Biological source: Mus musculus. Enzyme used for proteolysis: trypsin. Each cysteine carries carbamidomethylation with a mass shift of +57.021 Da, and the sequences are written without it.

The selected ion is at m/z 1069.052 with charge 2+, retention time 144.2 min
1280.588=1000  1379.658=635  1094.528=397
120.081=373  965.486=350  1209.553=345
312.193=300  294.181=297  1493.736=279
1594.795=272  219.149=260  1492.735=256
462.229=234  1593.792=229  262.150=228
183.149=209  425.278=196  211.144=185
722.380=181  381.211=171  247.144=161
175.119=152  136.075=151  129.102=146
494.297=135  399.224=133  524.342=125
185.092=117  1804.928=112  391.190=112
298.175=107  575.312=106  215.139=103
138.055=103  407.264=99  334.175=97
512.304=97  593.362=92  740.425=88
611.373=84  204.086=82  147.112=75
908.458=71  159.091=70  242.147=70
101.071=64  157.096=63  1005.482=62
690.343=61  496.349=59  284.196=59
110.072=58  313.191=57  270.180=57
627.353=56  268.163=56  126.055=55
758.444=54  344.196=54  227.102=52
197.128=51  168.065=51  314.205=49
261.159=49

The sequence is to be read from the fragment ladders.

Precursor (2+) at m/z 1069.052: neutral mass 2136.089 Da.

From a start of water plus a proton (19.018), the y ions read from the C-terminal end:
y1 175.119: +156.101 = R
y2 262.150: +87.031 = S
y3 391.190: +129.040 = E
y4 462.229: +71.039 = A
y5 575.312: +113.083 = L/I
y6 722.380: +147.068 = F
y7 908.458: +186.078 = W
y8 965.486: +57.028 = G
y9 1094.528: +129.042 = E
y10 1209.553: +115.025 = D
y11 1280.588: +71.035 = A
y12 1379.658: +99.070 = V
y13 1492.735: +113.077 = L/I
y14 1593.792: +101.057 = T
What is left from the last y ion to MH+: 543.30 = unidentified residues

b ions in order from the N-terminus, measured from a proton (1.007):
b2 247.144: +246.137 = a gap that could be F + V
b3 334.175: +87.031 = S
b ion 758.444: +424.269 = unidentified residues

From b 334.175, y 1593.792 and the neutral mass: 210.14 = a gap that could be L/I + P

Combined: [gap 246.137]S[gap 210.14]TLVADEGWFLAESR. These steps give only the mass of each gap. Read L as L or I.

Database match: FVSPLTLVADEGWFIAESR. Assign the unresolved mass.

FV weighs 246.137, for the gap of 246.137.
PL weighs 210.137, for the gap of 210.14.
Calculated mass 2136.089 Da; observed 2136.089 Da.

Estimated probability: 0.99
Fragment matches:
y1: 175.12
y2: 262.15
y3: 391.19
y4: 462.23
y5: 575.31
y6: 722.38
y7: 908.46
y8: 965.49
y9: 1094.53
y10: 1209.55
y11: 1280.59
y12: 1379.66
y12 2+: 690.34
y13: 1492.74
y14: 1593.79
b2: 247.14
b3: 334.18
b7: 758.44
b6-H2O: 627.35
b7-H2O: 740.43
a2: 219.15
int(SP-CO): 157.10
int(PL-CO): 183.15
int(SP): 185.09
int(LT-H2O): 197.13
int(PL): 211.14
int(LT): 215.14
int(FI): 261.16
int(LVA): 284.20
int(PLT-H2O): 294.18
int(SPL): 298.18
int(PLT): 312.19
int(TLV): 314.21
int(SPLT): 399.22
int(PLTL): 425.28
int(PLTLV): 524.34
imm. F: 120.08
imm. W: 159.09
y13 isotope: 1493.74
y14 isotope: 1594.80